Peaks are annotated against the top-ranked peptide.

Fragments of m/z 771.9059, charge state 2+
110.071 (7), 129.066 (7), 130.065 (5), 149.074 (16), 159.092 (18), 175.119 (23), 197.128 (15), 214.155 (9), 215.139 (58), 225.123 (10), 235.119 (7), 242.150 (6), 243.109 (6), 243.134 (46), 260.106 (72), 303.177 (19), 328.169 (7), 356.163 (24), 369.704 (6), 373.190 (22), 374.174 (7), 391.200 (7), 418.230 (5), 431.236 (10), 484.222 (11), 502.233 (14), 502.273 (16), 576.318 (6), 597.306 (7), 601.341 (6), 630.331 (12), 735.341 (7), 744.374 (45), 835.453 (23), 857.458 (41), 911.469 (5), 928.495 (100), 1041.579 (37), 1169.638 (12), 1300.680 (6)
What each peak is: 928.495 y(9), 260.106 MQ internal, 215.139 a(2), 243.134 b(2), 744.374 y(7), 857.458 y(8), 1041.579 y(10), 356.163 b(3)-H2O, 175.119 y(1), 373.190 IMQ internal, 303.177 y(3), 502.273 y(5), 502.233 b(4), 630.331 y(6), 1169.638 y(11), 484.222 b(4)-H2O, 431.236 y(4), 225.123 b(2)-H2O, 214.155 QI-CO internal, 374.174 b(3), 597.306 b(5)-H2O, 129.066 GA internal, 243.109 NQ internal, 242.150 QI internal, 1300.680 y(12), 911.469 y(9)-NH3
Possible sequences:
1) EIMQIALNQAQGAR, very high
Mods: none; Chemical formula: C64H111N21O21S; Monoisotopic mass: 1541.7984 Da; Explained intensity: 82%; From protein: Polyribonucleotide nucleotidyltransferase (pnp, B6ENE6); Residues: 518-531; Taxon: Aliivibrio salmonicida; Neutral mass: 1541.797 Da; Order not fixed by the main ion series: E1-I2, G12-A13

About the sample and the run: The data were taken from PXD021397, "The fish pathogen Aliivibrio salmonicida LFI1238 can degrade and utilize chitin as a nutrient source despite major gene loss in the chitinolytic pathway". Sample source (organism): Aliivibrio salmonicida LFI1238. Sample details: strain: LFI1238; medium: minimal medium with 1% beta-chitin as sole carbon source; time: mid-exponential phase. Digestion: trypsin. Peptides were fragmented with HCD and the spectra were recorded on Q Exactive.